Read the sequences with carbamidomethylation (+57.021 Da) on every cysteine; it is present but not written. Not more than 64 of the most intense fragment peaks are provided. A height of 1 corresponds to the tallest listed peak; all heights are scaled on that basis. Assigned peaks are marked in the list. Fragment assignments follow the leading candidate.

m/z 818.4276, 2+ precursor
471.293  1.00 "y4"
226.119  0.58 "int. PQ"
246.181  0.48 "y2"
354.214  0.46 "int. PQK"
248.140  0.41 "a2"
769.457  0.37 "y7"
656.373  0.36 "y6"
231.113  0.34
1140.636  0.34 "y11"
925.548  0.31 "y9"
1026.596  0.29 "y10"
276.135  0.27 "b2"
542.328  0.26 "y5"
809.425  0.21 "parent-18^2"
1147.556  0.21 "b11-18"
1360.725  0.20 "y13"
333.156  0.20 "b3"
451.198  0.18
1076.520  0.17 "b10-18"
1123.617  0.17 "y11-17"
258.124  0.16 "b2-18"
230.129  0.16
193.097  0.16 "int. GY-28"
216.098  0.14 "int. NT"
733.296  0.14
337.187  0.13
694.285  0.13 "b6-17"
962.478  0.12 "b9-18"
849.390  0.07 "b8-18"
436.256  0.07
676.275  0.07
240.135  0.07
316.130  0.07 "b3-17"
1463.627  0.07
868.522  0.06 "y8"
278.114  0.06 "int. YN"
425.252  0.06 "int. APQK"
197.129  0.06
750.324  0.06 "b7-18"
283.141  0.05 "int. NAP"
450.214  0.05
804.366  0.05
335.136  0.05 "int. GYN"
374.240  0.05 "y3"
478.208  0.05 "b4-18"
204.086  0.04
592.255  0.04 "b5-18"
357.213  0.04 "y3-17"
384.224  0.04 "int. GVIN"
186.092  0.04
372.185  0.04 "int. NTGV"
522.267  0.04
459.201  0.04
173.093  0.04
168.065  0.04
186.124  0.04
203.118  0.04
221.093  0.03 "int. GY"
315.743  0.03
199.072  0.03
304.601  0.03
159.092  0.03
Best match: QFGYNTGVINAPQKV, probability 99%
PTMs: none; Elemental formula: C74H114N20O22; Explained intensity: 81%; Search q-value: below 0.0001; Protein: Solute carrier family 2, facilitated glucose transporter member 1 (Slc2a1, P17809); Residues: 25-39; Organism: Mus musculus; Neutral mass: 1634.841 Da

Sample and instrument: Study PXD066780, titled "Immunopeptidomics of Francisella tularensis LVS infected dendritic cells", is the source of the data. The experiment did not involve protease digestion of the sample. Instrument used: Q Exactive.